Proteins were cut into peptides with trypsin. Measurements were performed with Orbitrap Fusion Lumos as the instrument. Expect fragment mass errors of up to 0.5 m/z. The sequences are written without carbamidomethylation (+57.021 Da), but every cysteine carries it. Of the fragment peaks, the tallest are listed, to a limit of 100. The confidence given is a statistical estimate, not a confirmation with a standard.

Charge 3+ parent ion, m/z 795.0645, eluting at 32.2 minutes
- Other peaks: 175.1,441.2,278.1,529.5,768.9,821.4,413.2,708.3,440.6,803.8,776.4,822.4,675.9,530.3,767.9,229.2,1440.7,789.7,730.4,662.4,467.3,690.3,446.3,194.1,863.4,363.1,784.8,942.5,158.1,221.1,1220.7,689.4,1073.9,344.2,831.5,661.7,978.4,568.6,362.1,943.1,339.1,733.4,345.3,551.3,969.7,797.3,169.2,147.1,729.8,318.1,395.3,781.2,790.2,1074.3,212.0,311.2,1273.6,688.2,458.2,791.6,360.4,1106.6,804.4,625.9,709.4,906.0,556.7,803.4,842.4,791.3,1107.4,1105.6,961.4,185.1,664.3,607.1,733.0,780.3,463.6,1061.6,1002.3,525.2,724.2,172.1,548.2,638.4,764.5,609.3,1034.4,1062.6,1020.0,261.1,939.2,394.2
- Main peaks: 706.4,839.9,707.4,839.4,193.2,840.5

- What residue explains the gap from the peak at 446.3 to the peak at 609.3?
  Gap 163.0: tyrosine (Y), residue mass 163.1.

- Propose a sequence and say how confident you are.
  1. GYGYLEDRRPAANVDPYTVAR | 0.99

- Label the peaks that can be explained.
  m/z 158.1: y1-NH3
m/z 175.1: y1
m/z 193.2: a2
m/z 221.1: b2
m/z 229.2: y2-NH3
m/z 278.1: b3
m/z 413.2: a4
m/z 441.2: b4
m/z 446.3: y4
m/z 529.5: y14³⁺
m/z 609.3: y5
m/z 706.4: y6
m/z 707.4: y6+i
m/z 780.3: b7-H2O
m/z 804.4: y7-NH3
m/z 821.4: y7
m/z 839.4: b15²⁺
m/z 1020.0: b18²⁺
m/z 1105.6: y10
m/z 1273.6: y12

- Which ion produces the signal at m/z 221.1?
  The signal at m/z 221.1 corresponds to b2, namely the first 2 residues (GY), charge 1+.